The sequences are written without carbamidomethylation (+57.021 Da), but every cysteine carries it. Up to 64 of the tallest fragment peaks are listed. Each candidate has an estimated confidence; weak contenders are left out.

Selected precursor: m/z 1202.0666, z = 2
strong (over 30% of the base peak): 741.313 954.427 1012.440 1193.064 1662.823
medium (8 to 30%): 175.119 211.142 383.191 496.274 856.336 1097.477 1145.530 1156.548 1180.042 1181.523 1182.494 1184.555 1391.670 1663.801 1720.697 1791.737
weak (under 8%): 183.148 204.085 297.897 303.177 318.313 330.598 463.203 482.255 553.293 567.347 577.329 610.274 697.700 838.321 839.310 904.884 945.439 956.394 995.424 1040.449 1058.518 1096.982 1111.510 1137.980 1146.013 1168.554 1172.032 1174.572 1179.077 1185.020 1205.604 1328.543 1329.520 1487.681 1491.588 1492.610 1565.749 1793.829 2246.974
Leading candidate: LPIGDVATQYFADRDMFCAGR
Probability correct: 0.99
Modifications: only the fixed ones | Elemental formula: C105H159N29O32S2 | Mass error: +1.6 ppm | Matched intensity: 73% | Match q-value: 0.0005 | From protein: T-complex protein 1 subunit eta (Cct7, P80313) | Position in protein: 293-313 | Measured neutral mass: 2402.119 Da | Order not fixed by the main ion series: G4-D5, A7-F11, A12-D13, A19-G20
Peak identities: y1 = 175.119, y3 = 303.177, y4 = 463.203, y5 = 610.274, y6 = 741.313, y7 = 856.336, y8 = 1012.440, y15^2 = 904.884, y16^2 = 954.427, y18^2 = 1040.449, y19^2 = 1096.982, y20^2 = 1145.530, b2 = 211.142, b5 = 496.274, b11 = 1205.604, b13 = 1391.670, b15 = 1662.823, b16 = 1793.829, y7-18 = 838.321, y7-17 = 839.310, y8-17 = 995.424, y11-17 = 1328.543, y12-17 = 1491.588, y14-17 = 1720.697, y15-17 = 1791.737, y16-18^2 = 945.439, b6-18 = 577.329, a2 = 183.148, precursor-18^2 = 1193.064, internal PIGD = 383.191, internal PIGDV = 482.255, internal PIGDVA = 553.293, y19^2+i = 1097.477

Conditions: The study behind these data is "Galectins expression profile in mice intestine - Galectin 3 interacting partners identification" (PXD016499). The sample is from Mus musculus. Sample details: strain: C57BL/6; material: jejunum enterocytes. Enzymatic digestion was performed using trypsin. The data were collected using HCD fragmentation.